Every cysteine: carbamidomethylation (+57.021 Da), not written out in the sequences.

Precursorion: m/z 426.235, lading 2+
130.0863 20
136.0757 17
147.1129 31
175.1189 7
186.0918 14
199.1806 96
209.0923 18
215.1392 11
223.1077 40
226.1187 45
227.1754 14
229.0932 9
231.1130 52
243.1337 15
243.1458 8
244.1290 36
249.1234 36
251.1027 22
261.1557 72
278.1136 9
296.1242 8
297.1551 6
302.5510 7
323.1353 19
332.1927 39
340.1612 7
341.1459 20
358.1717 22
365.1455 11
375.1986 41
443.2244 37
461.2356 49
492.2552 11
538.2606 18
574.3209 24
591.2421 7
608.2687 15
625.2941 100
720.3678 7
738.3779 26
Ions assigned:
- 147.11: y(1) +K
- 261.16: y(2) +N
- 375.20: y(3) +N
- 538.26: y(4) +Y
- 625.29: y(5) +S
- 738.38: y(6) +L
- 227.18: b(2) +LL
- 130.09: y(1)-NH3
- 243.15: y(2)-H2O
- 244.13: y(2)-NH3
- 358.17: y(3)-NH3
- 608.27: y(5)-NH3
- 720.37: y(6)-H2O
- 199.18: a(2)
- 223.11: int SY-CO
- 229.09: int NN
- 251.10: int SY
- 278.11: int YN
- 365.15: int SYN
- 136.08: Imm-Y
Best hit: LLSYNNK
Certainty: 99%
Other contenders: none
Calculated monoisotopic mass: 850.4549 Da; Intensity explained: 59%; Cleavages seen: 6 of 6; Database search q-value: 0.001; Observed mass: 850.455 Da; Order not shown by the fragments: none

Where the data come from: The sample was obtained from Cajanus cajan. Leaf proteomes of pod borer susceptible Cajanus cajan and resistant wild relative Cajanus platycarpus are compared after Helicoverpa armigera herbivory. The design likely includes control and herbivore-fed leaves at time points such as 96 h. Sample conditions: material: leaf. Enzyme used for proteolysis: trypsin. Instrument | Q Exactive HF.